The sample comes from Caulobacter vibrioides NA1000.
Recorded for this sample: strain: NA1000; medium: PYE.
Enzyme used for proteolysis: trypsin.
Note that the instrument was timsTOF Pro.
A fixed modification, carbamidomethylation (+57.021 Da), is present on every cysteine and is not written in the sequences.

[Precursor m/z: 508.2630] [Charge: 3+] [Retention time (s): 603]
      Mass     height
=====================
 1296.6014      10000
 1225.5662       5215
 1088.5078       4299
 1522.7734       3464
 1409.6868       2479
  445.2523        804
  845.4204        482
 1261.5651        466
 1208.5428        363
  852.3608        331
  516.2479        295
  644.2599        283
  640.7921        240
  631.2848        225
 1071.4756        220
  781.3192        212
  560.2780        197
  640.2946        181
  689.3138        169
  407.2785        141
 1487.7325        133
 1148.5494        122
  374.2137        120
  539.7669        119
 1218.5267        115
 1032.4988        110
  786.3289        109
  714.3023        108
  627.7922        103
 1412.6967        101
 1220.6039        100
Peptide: LIAHGADREDAAQR - 0.99
PTMs: none; Monoisotopic mass: 1521.7648 Da; Matched intensity: 92%; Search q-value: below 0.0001; Organism: Caulobacter vibrioides; Neutral mass: 1521.767 Da; Stretches of unproven order: A6-D7, Q13-R14
Peak assignments: 374.2137: y3 | 445.2523: y4 | 516.2479: y9++ | 539.7669: b10++ | 560.2780: y5 | 640.2946: y12-NH3++ | 640.7921: y12-NH3++ M+1 | 689.3138: y6 | 845.4204: y7 | 1071.4756: y10-NH3 | 1088.5078: y10 | 1208.5428: y11-NH3 | 1220.6039: b12 | 1225.5662: y11 | 1296.6014: y12 | 1409.6868: y13 | 1522.7734: parent